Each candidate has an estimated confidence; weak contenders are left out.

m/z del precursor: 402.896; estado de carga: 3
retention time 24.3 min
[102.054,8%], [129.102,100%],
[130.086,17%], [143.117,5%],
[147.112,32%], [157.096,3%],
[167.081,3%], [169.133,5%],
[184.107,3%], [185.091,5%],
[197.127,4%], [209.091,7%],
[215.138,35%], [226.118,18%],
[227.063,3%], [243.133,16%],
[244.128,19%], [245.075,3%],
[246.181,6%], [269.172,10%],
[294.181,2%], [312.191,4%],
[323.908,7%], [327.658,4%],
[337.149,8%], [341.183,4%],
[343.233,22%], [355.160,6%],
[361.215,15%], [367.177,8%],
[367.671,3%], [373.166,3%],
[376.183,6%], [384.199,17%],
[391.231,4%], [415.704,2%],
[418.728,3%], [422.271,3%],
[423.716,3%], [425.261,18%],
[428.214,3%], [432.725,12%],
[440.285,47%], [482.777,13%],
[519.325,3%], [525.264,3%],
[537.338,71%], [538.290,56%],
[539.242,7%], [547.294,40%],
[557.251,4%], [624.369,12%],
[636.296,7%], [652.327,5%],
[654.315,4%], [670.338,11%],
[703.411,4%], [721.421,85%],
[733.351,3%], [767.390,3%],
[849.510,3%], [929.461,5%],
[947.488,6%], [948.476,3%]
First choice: LEDKPSPPPVK, confident, 99%
Modifications: none | Molecular formula: C55H91N13O17 | Calculated monoisotopic mass: 1205.6656 Da | Intensity explained: 84% | Protein match: Exocyst complex component 8 (EXOC8, Q8IYI6) | Position in protein: 367-377 | Protein's organism: Homo sapiens
Marked peaks: {"129.102": "y(1)-H2O", "721.421": "y(7)", "537.338": "y(5)", "538.290": "y(10)-H2O++", "440.285": "y(4)", "547.294": "y(10)++", "215.138": "a(2)", "147.112": "y(1)", "343.233": "y(3)", "244.128": "internal DK", "425.261": "y(8)++", "130.086": "y(1)-NH3", "384.199": "b(7)++", "243.133": "b(2)", "361.215": "y(7)++", "482.777": "y(9)++", "624.369": "y(6)", "432.725": "b(8)++", "670.338": "b(6)", "269.172": "y(5)++", "102.054": "immonium E", "246.181": "y(2)", "169.133": "internal PV-CO", "185.091": "internal PS", "652.327": "b(6)-H2O", "197.127": "internal PV", "391.231": "internal PPPV", "703.411": "y(7)-H2O", "341.183": "internal DKP", "423.716": "b(8)-H2O++", "767.390": "b(7)", "428.214": "internal DKPS", "849.510": "y(8)", "157.096": "internal PS-CO", "167.081": "internal PS-H2O", "245.075": "internal ED", "294.181": "internal PPV"}

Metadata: In terms of species, the sample is from Homo sapiens. For these spectra the fragmentation method was HCD.